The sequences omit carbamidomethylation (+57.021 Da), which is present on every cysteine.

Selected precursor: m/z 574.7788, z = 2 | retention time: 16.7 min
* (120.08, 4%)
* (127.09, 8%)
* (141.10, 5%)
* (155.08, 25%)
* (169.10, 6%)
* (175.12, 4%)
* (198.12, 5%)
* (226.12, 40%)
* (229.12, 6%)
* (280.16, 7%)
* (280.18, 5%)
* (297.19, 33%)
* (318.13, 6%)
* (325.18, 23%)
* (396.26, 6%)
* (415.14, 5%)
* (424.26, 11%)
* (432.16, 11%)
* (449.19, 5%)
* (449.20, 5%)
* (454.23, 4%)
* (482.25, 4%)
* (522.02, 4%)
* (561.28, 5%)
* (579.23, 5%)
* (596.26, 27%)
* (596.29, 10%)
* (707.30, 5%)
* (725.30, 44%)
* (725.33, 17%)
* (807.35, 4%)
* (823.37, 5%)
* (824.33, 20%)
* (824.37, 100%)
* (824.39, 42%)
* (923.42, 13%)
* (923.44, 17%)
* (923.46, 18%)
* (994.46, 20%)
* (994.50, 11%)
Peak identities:
824.37 → y6+
725.30 → y5+
226.12 → b3+
297.19 → a4+
596.26 → y4+
155.08 → b2+
325.18 → b4+
994.46 → y8+
923.44 → y7+
432.16 → y3-NH3+
424.26 → b5+
127.09 → a2+
229.12 → internal VE
169.10 → internal PA
318.13 → y2-NH3+
449.19 → y3+
141.10 → internal PA-CO
707.30 → y5-H2O+
579.23 → y4-NH3+
198.12 → a3+
120.08 → imm(F)
807.35 → y6-NH3+
175.12 → y1+
Proposed peptides:
- GPAVVEFNCR: very strong, 99%
Mods: only the fixed ones
Chemical formula: C49H77N15O15S
Calculated monoisotopic mass: 1147.5444 Da
Error: -1.2 ppm
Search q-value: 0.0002
Precursor neutral mass: 1147.543 Da
Stretches of unproven order: G1-P2, N8-C9

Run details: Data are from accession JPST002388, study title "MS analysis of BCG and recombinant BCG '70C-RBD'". Conditions of this sample: organism: Mycobacterium bovis BCG; medium: Sauton medium; extract: SDS-PAGE gel band, in-gel trypsin digest. Digested with trypsin. The measurements were made on TripleTOF 5600.